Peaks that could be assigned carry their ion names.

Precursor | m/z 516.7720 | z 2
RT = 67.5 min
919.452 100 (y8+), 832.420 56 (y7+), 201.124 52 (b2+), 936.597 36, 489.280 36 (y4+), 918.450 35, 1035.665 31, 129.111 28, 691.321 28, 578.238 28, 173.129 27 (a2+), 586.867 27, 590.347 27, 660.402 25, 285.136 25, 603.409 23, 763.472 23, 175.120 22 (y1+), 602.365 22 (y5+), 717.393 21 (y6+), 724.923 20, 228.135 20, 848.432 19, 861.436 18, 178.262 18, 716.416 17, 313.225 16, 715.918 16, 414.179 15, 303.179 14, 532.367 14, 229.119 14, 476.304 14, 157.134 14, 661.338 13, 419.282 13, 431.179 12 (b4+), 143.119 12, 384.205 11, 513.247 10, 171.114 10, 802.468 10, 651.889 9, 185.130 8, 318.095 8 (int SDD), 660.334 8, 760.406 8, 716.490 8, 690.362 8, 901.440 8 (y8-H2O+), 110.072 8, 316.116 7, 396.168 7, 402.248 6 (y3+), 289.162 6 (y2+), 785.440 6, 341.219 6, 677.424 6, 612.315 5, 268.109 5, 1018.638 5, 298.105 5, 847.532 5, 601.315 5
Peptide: ISDDISINR - secure, 99%
Mods: none | Formula: C42H73N13O17 | Precursor error: +4.6 ppm | Bonds covered: 8 of 8 | Protein: Probable dioxygenase protein (RHE_CH00901, Q2KBS4) | Residues: 283-291 | Residues whose order the peaks leave open: none

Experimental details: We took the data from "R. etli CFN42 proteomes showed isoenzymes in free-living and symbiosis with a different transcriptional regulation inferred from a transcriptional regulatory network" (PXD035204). The sample under study is from Rhizobium etli CFN 42. Sample details: strain: CFN42; material: bacteroids from root nodules; setting: symbiosis with Phaseolus vulgaris; time: 18 days post-inoculation. The proteins were cleaved with trypsin. Fragmentation was carried out by HCD, with LTQ as the instrument.